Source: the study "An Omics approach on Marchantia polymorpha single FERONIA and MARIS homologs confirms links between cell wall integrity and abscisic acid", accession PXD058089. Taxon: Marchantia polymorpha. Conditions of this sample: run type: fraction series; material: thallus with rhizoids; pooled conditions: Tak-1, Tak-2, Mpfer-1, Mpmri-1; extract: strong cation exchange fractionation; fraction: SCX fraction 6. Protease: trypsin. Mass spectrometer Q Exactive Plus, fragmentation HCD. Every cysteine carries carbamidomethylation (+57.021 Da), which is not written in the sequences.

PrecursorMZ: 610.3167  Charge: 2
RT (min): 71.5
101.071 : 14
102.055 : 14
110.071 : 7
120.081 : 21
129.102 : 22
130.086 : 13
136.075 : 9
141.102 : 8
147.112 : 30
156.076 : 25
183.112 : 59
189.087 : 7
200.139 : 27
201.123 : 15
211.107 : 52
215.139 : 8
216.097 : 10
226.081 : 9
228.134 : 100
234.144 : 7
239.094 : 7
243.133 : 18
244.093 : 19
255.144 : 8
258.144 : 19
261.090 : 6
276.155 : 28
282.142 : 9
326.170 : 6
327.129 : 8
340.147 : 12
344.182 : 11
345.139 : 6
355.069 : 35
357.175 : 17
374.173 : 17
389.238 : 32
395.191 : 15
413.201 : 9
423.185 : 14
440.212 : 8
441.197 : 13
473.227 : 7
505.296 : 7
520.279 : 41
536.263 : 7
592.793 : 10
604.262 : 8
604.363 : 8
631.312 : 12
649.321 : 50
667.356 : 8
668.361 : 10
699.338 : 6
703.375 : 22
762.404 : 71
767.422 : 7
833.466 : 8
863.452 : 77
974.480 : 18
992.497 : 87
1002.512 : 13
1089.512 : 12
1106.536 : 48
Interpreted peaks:
102.055,E immonium
129.102,y1-H2O
130.086,y1-NH3
147.112,y1
200.139,a2
211.107,b2-NH3
215.139,internal TL
216.097,internal NE-CO
226.081,internal NE-H2O
228.134,b2
243.133,internal LE
244.093,internal NE
258.144,y2-H2O
261.090,internal EM
276.155,y2
326.170,internal ETL-H2O
327.129,internal NET-H2O
340.147,b3-NH3
344.182,internal ETL
345.139,internal NET
357.175,b3
374.173,internal LEM
389.238,y3
440.212,b4-H2O
441.197,b4-NH3
520.279,y4
631.312,y5-H2O
649.321,y5
762.404,y6
863.452,y7
974.480,y8-H2O
992.497,y8
1089.512,y9-NH3
1106.536,y9
Best match: LNETLEMLEK 99%
Molecular formula: C52H90N12O19S
Calculated mass: 1218.6166 Da
Error: +1.8 ppm
Intensity explained: 70%
Bonds covered: 9 of 9
Species: Marchantia polymorpha